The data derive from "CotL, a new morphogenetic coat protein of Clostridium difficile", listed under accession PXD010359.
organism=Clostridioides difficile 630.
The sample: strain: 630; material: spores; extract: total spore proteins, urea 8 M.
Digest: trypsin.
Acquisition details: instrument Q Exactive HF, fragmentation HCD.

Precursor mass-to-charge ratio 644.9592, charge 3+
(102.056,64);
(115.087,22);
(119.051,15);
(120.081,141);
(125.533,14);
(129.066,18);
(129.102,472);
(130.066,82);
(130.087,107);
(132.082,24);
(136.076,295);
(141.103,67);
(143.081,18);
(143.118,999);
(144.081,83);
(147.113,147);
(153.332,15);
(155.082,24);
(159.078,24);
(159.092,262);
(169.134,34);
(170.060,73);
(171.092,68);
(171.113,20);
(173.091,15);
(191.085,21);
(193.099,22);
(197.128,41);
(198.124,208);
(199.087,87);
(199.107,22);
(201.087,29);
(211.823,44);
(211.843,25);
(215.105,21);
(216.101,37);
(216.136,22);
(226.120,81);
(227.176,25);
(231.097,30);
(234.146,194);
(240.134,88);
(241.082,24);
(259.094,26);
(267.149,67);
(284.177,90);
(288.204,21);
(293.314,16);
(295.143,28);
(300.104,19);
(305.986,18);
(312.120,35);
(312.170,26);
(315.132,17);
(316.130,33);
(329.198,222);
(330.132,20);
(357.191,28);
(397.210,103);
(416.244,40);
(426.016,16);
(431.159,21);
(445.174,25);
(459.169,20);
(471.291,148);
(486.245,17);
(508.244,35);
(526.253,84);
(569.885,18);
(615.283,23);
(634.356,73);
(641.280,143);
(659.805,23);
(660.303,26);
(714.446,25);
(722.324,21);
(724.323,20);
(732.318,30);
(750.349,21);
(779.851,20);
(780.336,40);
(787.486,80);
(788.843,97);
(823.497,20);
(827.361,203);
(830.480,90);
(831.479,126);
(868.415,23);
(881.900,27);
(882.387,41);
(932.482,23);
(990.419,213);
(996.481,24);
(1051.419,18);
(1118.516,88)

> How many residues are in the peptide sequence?
The peptide is 14 residues long.

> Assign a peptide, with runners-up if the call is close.
[Carbamidomethyl]-LWEEAEKYWDEYSK - fairly confident, 90%

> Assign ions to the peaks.
102.056 -> Imm-E; 129.102 -> y1-H2O+; 130.087 -> y1-NH3+; 136.076 -> Imm-Y; 143.118 -> a1+; 147.113 -> y1+; 159.092 -> Imm-W; 171.113 -> b1+; 173.091 -> int EA-CO; 199.107 -> y3++; 201.087 -> int EA; 216.136 -> y2-H2O+; 231.097 -> int EE-CO; 234.146 -> y2+; 241.082 -> int EE-H2O; 259.094 -> int EE; 312.120 -> int EEA-H2O; 316.130 -> int WE; 329.198 -> a2+; 330.132 -> int EEA; 357.191 -> b2+; 397.210 -> y3+; 431.159 -> int WDE; 445.174 -> int WEE; 508.244 -> y4-H2O+; 526.253 -> y4+; 615.283 -> b4+; 641.280 -> y5+; 659.805 -> y10++; 660.303 -> y10++ isotope; 724.323 -> y11++; 779.851 -> y12-H2O++; 780.336 -> y12-NH3++; 788.843 -> y12++; 827.361 -> y6+; 990.419 -> y7+; 1118.516 -> y8+

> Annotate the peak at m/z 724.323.
m/z 724.323 is assigned as y11++, that is, the last 11 residues (EAEKYWDEYSK), charge 2+.

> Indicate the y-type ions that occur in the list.
y1, y2, y3, y4, y5, y6, y7, y8, y10, y11 and y12.

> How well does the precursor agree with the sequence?
Error in ppm: -1.0 (calculated m/z 644.9599).